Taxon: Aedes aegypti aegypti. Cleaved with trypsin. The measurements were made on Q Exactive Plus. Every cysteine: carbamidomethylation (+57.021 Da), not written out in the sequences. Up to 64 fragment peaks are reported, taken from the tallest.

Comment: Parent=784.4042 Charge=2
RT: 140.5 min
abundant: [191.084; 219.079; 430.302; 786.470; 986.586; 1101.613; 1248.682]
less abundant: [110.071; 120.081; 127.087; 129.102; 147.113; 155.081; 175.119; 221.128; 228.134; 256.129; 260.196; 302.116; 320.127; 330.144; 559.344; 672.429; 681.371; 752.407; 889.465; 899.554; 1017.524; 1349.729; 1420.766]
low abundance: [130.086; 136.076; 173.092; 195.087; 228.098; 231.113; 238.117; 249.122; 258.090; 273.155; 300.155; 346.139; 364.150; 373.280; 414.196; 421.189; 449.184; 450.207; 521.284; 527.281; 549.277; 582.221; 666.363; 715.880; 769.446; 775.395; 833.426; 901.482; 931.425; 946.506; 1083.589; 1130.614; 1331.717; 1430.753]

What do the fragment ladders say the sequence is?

The uncharged mass of the precursor at m/z 784.4042 (2+) is 1566.794 Da.

y ladder, starting at 19.018 for water plus a proton, read from the C-terminus:
y1 147.113: +128.095 = K
y2 260.196: +113.083 = L/I
y3 373.280: +113.084 = L/I
y4 430.302: +57.022 = G
y5 559.344: +129.042 = E
y6 672.429: +113.085 = L/I
y7 786.470: +114.041 = N
y8 899.554: +113.084 = L/I
y9 986.586: +87.032 = S
y10 1101.613: +115.027 = D
y11 1248.682: +147.069 = F
y12 1349.729: +101.047 = T
y13 1420.766: +71.037 = A
The last y ion falls 147.04 short of MH+, which corresponds to M(+15.99)

b ladder from the N-terminus, baseline proton = 1.007:
b2 219.079: +218.072 = possibly A + M(+15.99), or M + S (order not shown)
b3 320.127: +101.048 = T
b5 582.221: +262.094 = possibly D + F, or M + M (order not shown)

The peptide that matches is M(+15.99)ATFDSINLEGLLK, with a calculated mass of 1566.796 Da. The ladders do not distinguish L from I.

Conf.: very high
Peak assignments:
219.079	b2
191.084	a2
1248.682	y11
1101.613	y10
986.586	y9
786.470	y7
430.302	y4
1349.729	y12
155.081	b2-CH4SO
320.127	b3
302.116	b3-H2O
120.081	Imm-F
559.344	y5
260.196	y2
899.554	y8
147.113	y1
256.129	b3-CH4SO
672.429	y6
221.128	internal TF-CO
752.407	p-CH4SO^2
129.102	y1-H2O
228.134	internal IN
1420.766	y13
130.086	y1-NH3
346.139	internal TFD-H2O
249.122	internal TF
1331.717	y12-H2O
449.184	b4-H2O
300.155	internal LEG
364.150	internal TFD
373.280	y3
582.221	b5
775.395	p-H2O^2
666.363	y12-H2O^2
769.446	y7-NH3
414.196	internal NLEG
231.113	internal TF-H2O
173.092	internal AT